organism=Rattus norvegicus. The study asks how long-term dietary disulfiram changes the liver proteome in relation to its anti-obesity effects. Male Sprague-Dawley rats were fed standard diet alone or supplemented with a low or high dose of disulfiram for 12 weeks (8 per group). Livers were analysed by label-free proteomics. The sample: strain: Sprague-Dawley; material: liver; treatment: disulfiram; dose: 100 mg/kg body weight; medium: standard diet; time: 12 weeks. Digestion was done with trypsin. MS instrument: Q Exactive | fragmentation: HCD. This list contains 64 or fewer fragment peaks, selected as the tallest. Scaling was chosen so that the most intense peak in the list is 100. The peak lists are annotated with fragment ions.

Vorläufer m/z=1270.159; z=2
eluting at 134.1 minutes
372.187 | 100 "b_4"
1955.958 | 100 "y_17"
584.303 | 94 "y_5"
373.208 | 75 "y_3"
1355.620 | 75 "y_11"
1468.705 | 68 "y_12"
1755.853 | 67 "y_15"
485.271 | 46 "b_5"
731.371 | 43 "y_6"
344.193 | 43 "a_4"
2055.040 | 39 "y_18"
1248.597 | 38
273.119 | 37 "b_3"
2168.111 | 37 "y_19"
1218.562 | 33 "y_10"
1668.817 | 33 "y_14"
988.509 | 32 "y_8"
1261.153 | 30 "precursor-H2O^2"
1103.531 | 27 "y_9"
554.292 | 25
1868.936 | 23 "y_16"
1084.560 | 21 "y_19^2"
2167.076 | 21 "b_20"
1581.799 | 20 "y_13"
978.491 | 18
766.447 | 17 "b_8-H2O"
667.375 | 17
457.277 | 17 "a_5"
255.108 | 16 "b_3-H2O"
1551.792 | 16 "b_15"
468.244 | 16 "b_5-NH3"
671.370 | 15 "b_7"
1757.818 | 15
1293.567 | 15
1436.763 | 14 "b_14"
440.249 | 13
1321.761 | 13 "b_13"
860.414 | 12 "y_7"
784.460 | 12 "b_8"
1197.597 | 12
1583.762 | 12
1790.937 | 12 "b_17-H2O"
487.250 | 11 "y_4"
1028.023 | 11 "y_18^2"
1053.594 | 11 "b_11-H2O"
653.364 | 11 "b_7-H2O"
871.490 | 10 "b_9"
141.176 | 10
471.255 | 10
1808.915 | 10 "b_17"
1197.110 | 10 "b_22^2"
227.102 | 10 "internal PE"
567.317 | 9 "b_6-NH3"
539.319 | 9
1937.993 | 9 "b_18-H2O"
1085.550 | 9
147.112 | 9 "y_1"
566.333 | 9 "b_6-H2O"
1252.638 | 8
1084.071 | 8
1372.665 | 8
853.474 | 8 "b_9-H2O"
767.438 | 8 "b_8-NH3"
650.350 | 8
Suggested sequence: GTNVIVSLSSILHDDKEFPNPEK
ID confidence: near certain, 99%
PTMs: none
Intensity explained: 85%
Bonds covered: 19 of 22
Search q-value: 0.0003
Organism: Rattus norvegicus
Observed mass: 2538.303 Da
Order not shown by the fragments: G1-N3, P21-E22